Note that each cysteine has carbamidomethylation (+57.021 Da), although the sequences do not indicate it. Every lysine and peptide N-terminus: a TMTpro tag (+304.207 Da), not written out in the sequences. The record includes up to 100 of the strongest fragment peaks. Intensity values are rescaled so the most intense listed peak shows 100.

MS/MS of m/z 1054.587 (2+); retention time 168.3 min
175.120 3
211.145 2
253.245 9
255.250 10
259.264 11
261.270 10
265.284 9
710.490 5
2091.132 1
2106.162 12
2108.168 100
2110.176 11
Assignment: YTQNDLMIDPLIVLR, probability 0.60
Precursor neutral mass: 2107.159 Da
Peak labels:
y1: 175.120
y6: 710.490
precursor: 2108.168

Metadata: The sample was prepared from Cricetulus griseus. Conditions of this sample: run type: fraction series; strain: CHO-K1 GS; material: cells; extract: tryptic peptides, high pH reversed-phase fraction; fraction: fraction 3. Digested with trypsin. Source instrument: timsTOF Pro.